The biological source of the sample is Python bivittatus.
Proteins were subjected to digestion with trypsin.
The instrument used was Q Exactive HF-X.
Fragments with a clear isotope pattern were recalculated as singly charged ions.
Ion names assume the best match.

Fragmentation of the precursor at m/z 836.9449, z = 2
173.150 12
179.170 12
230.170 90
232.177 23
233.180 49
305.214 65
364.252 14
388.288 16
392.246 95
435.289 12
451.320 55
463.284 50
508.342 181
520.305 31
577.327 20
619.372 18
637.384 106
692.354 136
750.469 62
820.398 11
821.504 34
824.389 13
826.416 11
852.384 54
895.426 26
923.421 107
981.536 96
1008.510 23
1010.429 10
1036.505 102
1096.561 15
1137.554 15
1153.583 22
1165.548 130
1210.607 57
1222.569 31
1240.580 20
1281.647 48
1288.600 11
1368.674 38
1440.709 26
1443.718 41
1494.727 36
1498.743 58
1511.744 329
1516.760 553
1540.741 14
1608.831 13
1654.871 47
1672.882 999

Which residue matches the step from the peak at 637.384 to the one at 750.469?
Observed difference: 113.085. Matching residue: leucine or isoleucine (L/I). Residue mass: 113.084.

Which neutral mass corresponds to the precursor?
Computed: 1671.875 Da. Method: (m/z − 1.00728) × 2.

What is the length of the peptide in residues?
Residue count: 11.

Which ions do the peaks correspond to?
451.320 -> y1+ +K(+304.21) | 508.342 -> y2+ +G | 637.384 -> y3+ +E | 750.469 -> y4+ +L | 821.504 -> y5+ +A | 981.536 -> y6+ +C(+57.02) | 1096.561 -> y7+ +D | 1153.583 -> y8+ +G | 1210.607 -> y9+ +G | 1281.647 -> y10+ +A | 392.246 -> b1+ +(+304.21)-S | 463.284 -> b2+ +A | 520.305 -> b3+ +G | 577.327 -> b4+ +G | 692.354 -> b5+ +D | 852.384 -> b6+ +C(+57.02) | 923.421 -> b7+ +A | 1036.505 -> b8+ +L | 1165.548 -> b9+ +E | 1222.569 -> b10+ +G | 619.372 -> y3-H2O+ | 364.252 -> a1+ | 435.289 -> a2+ | 824.389 -> a6+ | 895.426 -> a7+ | 1008.510 -> a8+ | 1137.554 -> a9+ | 1672.882 -> precursor+ | 305.214 -> cleaved tag

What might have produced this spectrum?
(+304.21)-SAGGDC(+57.02)ALEGK(+304.21)
Confidence in the match: high, 99%

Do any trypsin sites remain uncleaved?
Count: 0.

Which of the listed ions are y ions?
y1, y2, y3, y4, y5, y6, y7, y8, y9 and y10.

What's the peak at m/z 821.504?
m/z 821.504 is y5+: the last 5 residues (ALEGK), charge 1+.